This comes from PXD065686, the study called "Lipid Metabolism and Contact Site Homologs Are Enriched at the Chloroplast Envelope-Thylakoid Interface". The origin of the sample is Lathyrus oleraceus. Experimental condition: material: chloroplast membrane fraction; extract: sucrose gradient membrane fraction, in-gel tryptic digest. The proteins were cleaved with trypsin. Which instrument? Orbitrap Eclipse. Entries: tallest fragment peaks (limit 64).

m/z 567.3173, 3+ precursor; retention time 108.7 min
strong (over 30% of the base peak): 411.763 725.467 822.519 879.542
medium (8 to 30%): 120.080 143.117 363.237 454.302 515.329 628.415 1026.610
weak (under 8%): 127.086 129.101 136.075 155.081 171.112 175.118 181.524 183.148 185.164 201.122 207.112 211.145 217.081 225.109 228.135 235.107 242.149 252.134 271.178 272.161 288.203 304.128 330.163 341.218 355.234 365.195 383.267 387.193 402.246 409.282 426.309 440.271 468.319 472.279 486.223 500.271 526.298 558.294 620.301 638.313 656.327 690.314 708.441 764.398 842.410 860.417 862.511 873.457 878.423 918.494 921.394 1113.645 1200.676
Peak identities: y1 +R (175.118) | y2 +L (288.203) | y3 +N (402.246) | y4 +L (515.329) | y5 +L (628.415) | y6 +P (725.467) | y6²⁺ (363.237) | y7 +P (822.519) | y7²⁺ (411.763) | y8 +G (879.542) | y8²⁺ (440.271) | y9 +F (1026.610) | y10 +S (1113.645) | y11 +S (1200.676) | b2 +GL (171.112) | b3 +T (272.161) | b5 +DL (500.271) | b9 (878.423) | y2-NH3 (271.178) | y6-NH3 (708.441) | y8-NH3 (862.511) | b7-H2O (656.327) | b9-H2O (860.417) | a2 (143.117) | a5 (472.279) | internal GP-CO (127.086) | internal GP (155.081) | internal PL-CO (183.148) | internal LS (201.122) | internal SF-CO (207.112) | internal PL (211.145) | internal TD (217.081) | internal LN (228.135) | internal SF (235.107) | internal GPP (252.134) | internal LTD (330.163) | internal LLN (341.218) | internal LLNL (454.302) | immonium F (120.080)
Assignment: GLTDLSSFGPPLLNLR, 99%
Molecular formula: C77H126N20O23
Cleavages seen: 13 of 15
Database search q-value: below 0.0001
From protein: Uncharacterized protein (KIW84_050406, A0A9D5AC14)
Protein's organism: Pisum sativum